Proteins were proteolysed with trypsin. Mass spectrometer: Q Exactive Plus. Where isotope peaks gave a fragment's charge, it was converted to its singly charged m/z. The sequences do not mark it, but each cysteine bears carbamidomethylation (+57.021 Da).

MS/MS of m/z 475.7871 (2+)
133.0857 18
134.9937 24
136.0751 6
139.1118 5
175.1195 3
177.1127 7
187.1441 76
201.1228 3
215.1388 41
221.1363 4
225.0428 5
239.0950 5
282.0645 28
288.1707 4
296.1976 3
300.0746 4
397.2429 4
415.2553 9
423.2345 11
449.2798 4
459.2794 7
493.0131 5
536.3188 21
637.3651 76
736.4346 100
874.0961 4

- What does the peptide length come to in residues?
  8 residues long.

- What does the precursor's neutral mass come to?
  (m/z − 1.00728) × 2 = 949.560 Da.

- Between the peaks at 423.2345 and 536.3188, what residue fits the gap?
  Here the gap is 113.0843, a match for leucine or isoleucine (L/I) with its residue mass of 113.0841.

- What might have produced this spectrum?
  {"TLVTLFTR": "99%"}

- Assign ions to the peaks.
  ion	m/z
y1	175.1195
a2	187.1441
internal-VT	201.1228
b2	215.1388
b3-18	296.1976
b4-18	397.2429
b4	415.2553
y3	423.2345
y4	536.3188
y5	637.3651
y6	736.4346